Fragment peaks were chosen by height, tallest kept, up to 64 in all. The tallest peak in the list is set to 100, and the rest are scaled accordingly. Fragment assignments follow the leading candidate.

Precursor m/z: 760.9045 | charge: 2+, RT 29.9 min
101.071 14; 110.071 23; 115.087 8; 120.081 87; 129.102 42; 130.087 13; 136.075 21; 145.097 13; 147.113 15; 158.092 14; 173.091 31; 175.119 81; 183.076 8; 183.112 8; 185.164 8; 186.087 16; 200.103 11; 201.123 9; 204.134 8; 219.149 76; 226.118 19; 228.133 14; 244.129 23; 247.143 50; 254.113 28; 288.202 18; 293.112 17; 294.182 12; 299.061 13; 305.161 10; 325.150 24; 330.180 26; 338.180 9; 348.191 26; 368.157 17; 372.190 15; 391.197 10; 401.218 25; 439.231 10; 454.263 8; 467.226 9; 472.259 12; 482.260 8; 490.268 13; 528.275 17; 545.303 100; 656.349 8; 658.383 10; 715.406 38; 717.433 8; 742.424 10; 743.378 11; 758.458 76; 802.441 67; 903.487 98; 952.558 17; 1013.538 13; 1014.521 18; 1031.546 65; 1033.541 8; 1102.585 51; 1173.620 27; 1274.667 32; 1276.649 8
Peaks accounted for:
- 101.071: imm(Q)
- 120.081: imm(F)
- 145.097: internal TA-CO
- 158.092: y1-NH3
- 173.091: internal TA
- 175.119: y1
- 183.112: internal VT-H2O
- 200.103: internal AQ
- 201.123: internal VT
- 219.149: a2
- 226.118: internal TAA-H2O
- 244.129: internal TAA
- 247.143: b2
- 330.180: b3-H2O
- 348.191: b3
- 372.190: internal TAAQ
- 401.218: b4-H2O
- 472.259: b5-H2O
- 490.268: b5
- 528.275: y5-NH3
- 545.303: y5
- 658.383: y6
- 715.406: y7
- 802.441: y8
- 903.487: y9
- 1013.538: y10-H2O
- 1014.521: y10-NH3
- 1031.546: y10
- 1102.585: y11
- 1173.620: y12
- 1274.667: y13
Rank 1: FVTAAQTSGLPSSVR
Estimated probability: 0.99
Modified residues: none
Molecular formula: C66H109N19O22
Explained intensity: 68%
Cleavages seen: 10 of 14

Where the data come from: Organism(s): Homo sapiens. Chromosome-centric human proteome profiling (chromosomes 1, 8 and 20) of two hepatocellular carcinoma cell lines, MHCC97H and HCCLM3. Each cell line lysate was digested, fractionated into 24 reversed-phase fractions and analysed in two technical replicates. The sample: run type: fraction series; strain: MHCC97H; material: cells; health: hepatocellular carcinoma; method: Q Exactive, data-dependent LC-MS/MS. Peptide fragmentation: HCD.